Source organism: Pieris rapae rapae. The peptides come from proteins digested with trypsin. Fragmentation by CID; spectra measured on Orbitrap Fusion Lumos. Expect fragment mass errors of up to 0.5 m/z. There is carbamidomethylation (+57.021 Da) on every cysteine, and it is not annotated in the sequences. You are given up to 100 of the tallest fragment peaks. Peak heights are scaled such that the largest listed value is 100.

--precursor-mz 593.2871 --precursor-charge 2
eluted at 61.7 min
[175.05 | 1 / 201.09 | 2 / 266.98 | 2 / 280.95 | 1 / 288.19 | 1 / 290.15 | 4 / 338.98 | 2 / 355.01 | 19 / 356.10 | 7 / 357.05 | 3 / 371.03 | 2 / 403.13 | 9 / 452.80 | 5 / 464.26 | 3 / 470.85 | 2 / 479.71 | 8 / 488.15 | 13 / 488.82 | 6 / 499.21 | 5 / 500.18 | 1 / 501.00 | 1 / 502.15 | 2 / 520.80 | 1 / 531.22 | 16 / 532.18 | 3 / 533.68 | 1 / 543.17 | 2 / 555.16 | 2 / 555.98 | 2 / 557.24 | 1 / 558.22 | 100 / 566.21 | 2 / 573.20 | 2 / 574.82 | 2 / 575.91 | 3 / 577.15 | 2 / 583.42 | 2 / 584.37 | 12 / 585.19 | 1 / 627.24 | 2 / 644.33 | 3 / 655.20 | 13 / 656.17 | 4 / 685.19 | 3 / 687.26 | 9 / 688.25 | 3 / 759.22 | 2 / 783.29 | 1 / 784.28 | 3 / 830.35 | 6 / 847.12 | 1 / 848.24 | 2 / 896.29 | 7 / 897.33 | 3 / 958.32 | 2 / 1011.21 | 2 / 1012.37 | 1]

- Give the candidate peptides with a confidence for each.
  #1 (-17.03)-QVAGCGVQLDR [0.99]

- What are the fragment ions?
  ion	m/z
y1	175.05
y2	290.15
y3	403.13
y8++	452.80
y9++	488.15
b5	499.21
b5 isotope	500.18
y4	531.22
y4 isotope	532.18
precursor-H2O++	584.37
b7	655.20
b7 isotope	656.17
y6	687.26
y6 isotope	688.25
b8	783.29
y7-NH3	830.35
b9	896.29
b9 isotope	897.33
y9-NH3	958.32